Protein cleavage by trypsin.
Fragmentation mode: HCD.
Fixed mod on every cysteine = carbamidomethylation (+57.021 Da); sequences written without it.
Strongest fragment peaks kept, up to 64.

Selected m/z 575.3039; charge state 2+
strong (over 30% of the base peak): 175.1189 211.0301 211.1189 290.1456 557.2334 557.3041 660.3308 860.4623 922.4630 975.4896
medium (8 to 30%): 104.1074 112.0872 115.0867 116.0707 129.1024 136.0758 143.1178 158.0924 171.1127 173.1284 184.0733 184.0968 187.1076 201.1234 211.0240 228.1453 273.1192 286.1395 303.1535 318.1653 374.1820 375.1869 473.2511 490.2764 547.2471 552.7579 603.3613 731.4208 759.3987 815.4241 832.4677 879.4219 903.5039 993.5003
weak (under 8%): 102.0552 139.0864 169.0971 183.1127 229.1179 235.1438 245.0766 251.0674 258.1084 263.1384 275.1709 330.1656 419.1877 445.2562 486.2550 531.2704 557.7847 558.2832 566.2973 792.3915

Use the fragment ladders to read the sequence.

With m/z 575.3039 and charge 2+, the precursor has a neutral mass of 1148.593 Da.

y ladder, starting at 19.018 for water plus a proton, read from the C-terminus:
y1 175.1189: +156.1011 = R
y2 290.1456: +115.0267 = D
y3 419.1877: +129.0421 = E
y4 547.2471: +128.0594 = Q
y5 660.3308: +113.0837 = L/I
y6 759.3987: +99.0679 = V
y7 922.4630: +163.0643 = Y
Mass difference, last y ion to MH+: 227.14 = tentatively A + R, or L/I + N, or Q + V, order unknown

Beginning at a proton (1.007), read the b ions from the N-terminus:
b2 228.1453: +227.1380 = tentatively A + R, or L/I + N, or Q + V, order unknown
b4 490.2764: +262.1311 = tentatively V + Y, order unknown
b5 603.3613: +113.0849 = L/I
b6 731.4208: +128.0595 = Q
b7 860.4623: +129.0415 = E
b8 975.4896: +115.0273 = D
Subtract the last b ion from the whole peptide (MH+, less water): 156.10 = R

Reading, N- to C-terminus: {227.1380}YVLQEDR (unresolved stretches are given as masses). Any L could be I.

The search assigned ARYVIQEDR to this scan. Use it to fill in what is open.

227.1380 Da is AR, whose residues add up to 227.138.
Peptide mass: 1148.594 Da (calculated).

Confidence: secure, 99%
Assigned peaks: y1 (175.1189); y2 (290.1456); y3 (419.1877); y4 (547.2471); y5 (660.3308); y6 (759.3987); y7 (922.4630); b2 (228.1453); b4 (490.2764); b5 (603.3613); b6 (731.4208); b7 (860.4623); b8 (975.4896); y1-NH3 (158.0924); y2-NH3 (273.1192); y8-NH3^2 (531.2704); b2-NH3 (211.1189); b3-NH3 (374.1820); b4-NH3 (473.2511); a7 (832.4677); precursor-H2O^2 (566.2973); YV-CO internal (235.1438); ED internal (245.0766); QE internal (258.1084); YV internal (263.1384); immonium E (102.0552); immonium R-NH3 (112.0872); immonium Y (136.0758)